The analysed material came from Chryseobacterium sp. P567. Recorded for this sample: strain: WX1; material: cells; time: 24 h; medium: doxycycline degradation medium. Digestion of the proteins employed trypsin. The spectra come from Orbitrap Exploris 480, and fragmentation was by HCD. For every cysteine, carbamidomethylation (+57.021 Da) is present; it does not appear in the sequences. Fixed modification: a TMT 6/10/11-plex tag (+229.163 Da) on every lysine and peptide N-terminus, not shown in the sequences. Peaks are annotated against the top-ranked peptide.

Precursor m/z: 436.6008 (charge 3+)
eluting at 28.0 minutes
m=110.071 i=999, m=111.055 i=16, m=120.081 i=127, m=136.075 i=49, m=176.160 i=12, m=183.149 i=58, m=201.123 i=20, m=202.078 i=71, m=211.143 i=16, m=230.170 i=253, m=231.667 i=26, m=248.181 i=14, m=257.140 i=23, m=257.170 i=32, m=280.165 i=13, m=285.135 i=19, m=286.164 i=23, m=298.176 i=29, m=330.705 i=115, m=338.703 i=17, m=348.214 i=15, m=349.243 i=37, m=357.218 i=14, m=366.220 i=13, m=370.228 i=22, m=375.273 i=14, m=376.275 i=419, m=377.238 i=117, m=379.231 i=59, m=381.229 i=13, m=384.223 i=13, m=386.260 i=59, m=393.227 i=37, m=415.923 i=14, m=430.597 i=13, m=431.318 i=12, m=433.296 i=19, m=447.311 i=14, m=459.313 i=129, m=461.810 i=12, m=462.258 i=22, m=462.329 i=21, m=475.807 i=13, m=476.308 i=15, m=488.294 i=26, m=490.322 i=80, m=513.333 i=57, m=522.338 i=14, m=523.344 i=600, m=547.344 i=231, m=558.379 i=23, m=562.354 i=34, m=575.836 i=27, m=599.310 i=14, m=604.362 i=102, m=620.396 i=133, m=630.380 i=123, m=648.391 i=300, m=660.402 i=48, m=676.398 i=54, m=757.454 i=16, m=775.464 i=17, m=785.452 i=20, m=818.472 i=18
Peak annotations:
| m/z | ion |
|---|---|
| 110.071 | immonium H |
| 120.081 | immonium F |
| 230.170 | intact tag |
| 257.140 | internal-HF-CO |
| 285.135 | internal-HF |
| 330.705 | y3^2 |
| 349.243 | a1 |
| 376.275 | y1 |
| 377.238 | b1 |
| 381.229 | y4^2 |
| 384.223 | b5-H2O^2 |
| 393.227 | b5^2 |
| 430.597 | parent-H2O^3 |
| 462.329 | a2 |
| 490.322 | b2 |
| 523.344 | y2 |
| 547.344 | b3 |
| 620.396 | a4 |
| 630.380 | b4-H2O |
| 648.391 | b4 |
| 660.402 | y3 |
| 757.454 | a5 |
| 785.452 | b5 |
| 818.472 | y5 |
Top candidate: FIGTHFK [0.99]
Modifications: only the fixed ones | Theoretical neutral mass: 1306.7803 Da | Mass error: +0.2 ppm | Explained intensity: 76%